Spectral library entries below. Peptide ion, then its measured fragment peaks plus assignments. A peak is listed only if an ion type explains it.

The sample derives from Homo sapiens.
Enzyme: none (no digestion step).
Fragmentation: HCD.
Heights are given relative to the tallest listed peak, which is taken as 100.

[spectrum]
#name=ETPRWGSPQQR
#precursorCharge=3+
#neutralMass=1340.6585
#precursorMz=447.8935
 m/z (Th) Abundance     label
  159.091         6 immonium W
  167.081         3 int SP-H2O
  175.119        16        y1
  185.092        27    int SP
  203.102        11        a2
  213.086        14    b2-H2O
  226.118         6    int PQ
  231.098         4        b2
  254.161        10    int PR
  256.135         7 y4-NH3(2+)
  264.648        40    y4(2+)
  286.151         5    y2-NH3
  303.177        16        y2
  354.176         4   int PQQ
  414.206        14    y3-NH3
  431.235        31        y3
  466.241        12    b4-H2O
  497.264         5  int PRWG
  499.257         5 y8-NH3(2+)
  507.764         3    y8(2+)
  511.263         5    y4-NH3
  528.289        70        y4
  547.289         9 y9-H2O(2+)
  547.782         8 y9-NH3(2+)
  556.292       100    y9(2+)
  584.290         9 int PRWGS
  615.321         5        y5
  672.342         9        y6
  709.341        27    b6-H2O
  796.372        22    b7-H2O
  858.422         9        y7
Assignment confidence: very strong, 99%

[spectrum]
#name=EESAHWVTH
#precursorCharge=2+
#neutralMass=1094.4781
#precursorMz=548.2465
 m/z (Th) Abundance     label
  110.071       100 immonium H
  156.077        93        y1
  231.098        33        a2
  239.114        17    y2-H2O
  241.082        12    b2-H2O
  257.124        51        y2
  259.092        11        b2
  296.136        13   int SAH
  328.111        11    b3-H2O
  340.170        26    y5(2+)
  356.195        17        y3
  419.206        13    y7(2+)
  425.180        12  int ESAH
  474.721        12 y8-H2O(2+)
  483.723        11    y8(2+)
  536.218        16    b5-H2O
  539.234        52 prec-H2O(2+)
  542.272        33        y4
  554.223        13        b5
  679.334        22        y5
  722.294        23    b6-H2O
  740.293        19        b6
  821.348        15    b7-H2O
  837.395        29        y7
  922.406        18    b8-H2O
  940.407        10        b8
Assignment confidence: very strong, 99%

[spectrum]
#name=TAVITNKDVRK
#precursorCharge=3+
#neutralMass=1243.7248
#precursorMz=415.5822
 m/z (Th) Abundance     label
  129.102        93    y1-H2O
  130.086        21    y1-NH3
  143.118        12 int AV-CO
  145.097       100        a2
  147.113        15        y1
  171.113        13    int AV
  173.092        44        b2
  185.165        44 int VI-CO
  213.160        12    int VI
  215.140         7    int IT
  380.226        19    y6(2+)
  402.282        51        y3
  422.238        18    b8(2+)
  430.750        49    y7(2+)
  478.785         9 y8-NH3(2+)
  487.298        39    y8(2+)
  517.309        10        y4
  536.825        19    y9(2+)
  645.405        16        y5
  759.450        28        y6
  860.491        52        y7
Assignment confidence: very strong, 99%

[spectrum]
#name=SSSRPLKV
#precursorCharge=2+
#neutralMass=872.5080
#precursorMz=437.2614
 m/z (Th) Abundance     label
  118.087        16        y1
  147.077        43        a2
  175.071        31        b2
  229.154        10    y2-NH3
  246.180        23        y2
  258.132         6    b5(2+)
  339.239         7   int PLK
  369.719         6 b7-H2O(2+)
  378.723        11    b7(2+)
  390.210         7        a4
  393.748         6    y7(2+)
  401.178         5    b4-NH3
  418.204        33        b4
  428.259        13 prec-H2O(2+)
  428.749        19 prec-NH3(2+)
  456.321         8        y4
  515.262         5        b5
  600.348        77        a6
  612.431         7        y5
  628.342       100        b6
  682.424         4    y6-NH3
  699.452        37        y6
  756.437        53        b7
  786.483        16        y7
Assignment confidence: very strong, 99%

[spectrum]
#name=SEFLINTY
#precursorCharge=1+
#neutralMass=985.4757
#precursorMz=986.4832
 m/z (Th) Abundance     label
  120.081        17 immonium F
  182.082         4        y1
  188.103         4 int NT-CO
  216.097         9    int NT
  217.082        41        b2
  228.134         5    int IN
  233.165         6 int FL-CO
  261.159        11    int FL
  265.119         6    y2-H2O
  283.128         5        y2
  364.150       100        b3
  379.161        10    y3-H2O
  449.240         9        a4
  459.222         5    b4-H2O
  477.237        20        b4
  492.244         3    y4-H2O
Assignment confidence: very strong, 98%